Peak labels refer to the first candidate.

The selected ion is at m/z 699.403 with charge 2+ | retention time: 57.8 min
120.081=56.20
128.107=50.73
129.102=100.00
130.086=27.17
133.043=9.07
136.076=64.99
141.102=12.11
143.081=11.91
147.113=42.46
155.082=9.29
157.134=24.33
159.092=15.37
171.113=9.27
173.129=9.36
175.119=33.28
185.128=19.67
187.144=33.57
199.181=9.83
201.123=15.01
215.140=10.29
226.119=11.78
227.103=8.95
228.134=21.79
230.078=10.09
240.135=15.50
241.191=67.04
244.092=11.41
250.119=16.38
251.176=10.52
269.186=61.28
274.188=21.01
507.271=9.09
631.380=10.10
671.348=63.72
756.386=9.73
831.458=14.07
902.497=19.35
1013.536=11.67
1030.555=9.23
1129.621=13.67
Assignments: [(147.113, "y1 +K"), (631.380, "y5"), (831.458, "y7 +AE"), (902.497, "y8 +A"), (1030.555, "y9 +Q"), (1129.621, "y10 +V"), (269.186, "b2 +(ac)-LL"), (129.102, "y1-H2O"), (130.086, "y1-NH3"), (1013.536, "y9-NH3"), (507.271, "y9-NH3 2+"), (251.176, "b2-H2O"), (128.107, "a1"), (241.191, "a2")]
Potential peptides:
1) (ac)-LLVQAAEKENIK	tentative, 45%
Measured neutral mass: 1396.791 Da

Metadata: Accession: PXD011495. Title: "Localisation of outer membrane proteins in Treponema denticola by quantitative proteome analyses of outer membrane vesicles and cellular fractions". The sample was taken from Treponema denticola ATCC 35405. Experimental condition: strain: ATCC 35405. The protein sample was treated with trypsin for digestion. These spectra were measured on Q Exactive.